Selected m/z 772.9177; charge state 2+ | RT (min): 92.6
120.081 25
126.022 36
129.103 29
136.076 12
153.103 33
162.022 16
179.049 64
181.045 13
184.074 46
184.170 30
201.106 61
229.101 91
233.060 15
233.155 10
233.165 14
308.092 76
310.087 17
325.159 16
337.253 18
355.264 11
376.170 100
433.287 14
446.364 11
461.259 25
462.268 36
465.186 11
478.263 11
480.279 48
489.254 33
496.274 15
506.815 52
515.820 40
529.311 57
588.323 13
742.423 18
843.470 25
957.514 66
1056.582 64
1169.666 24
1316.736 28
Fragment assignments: imm(F) = 120.081 | a2 = 201.106 | b2 = 229.101 | b3 = 376.170 | a4 = 461.259 | b4 = 489.254 | y5 = 529.311 | b5 = 588.323 | y7 = 742.423 | y8 = 843.470 | y9 = 957.514 | y10 = 1056.582 | y11 = 1169.666 | y12 = 1316.736
Candidates: {"PMFIVNTNVPRASV": 0.99}
Modified residues: none; Chemical formula: C69H113N19O19S; Calculated mass: 1543.8181 Da; Taxon: Mus musculus; Order not shown by the fragments: P1-M2, N8-V9, P10-V14

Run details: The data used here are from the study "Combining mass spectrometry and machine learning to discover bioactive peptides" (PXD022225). The biological source of the sample is Mus musculus. Which protease was used? None; the peptides were measured undigested. Fragmentation technique: HCD.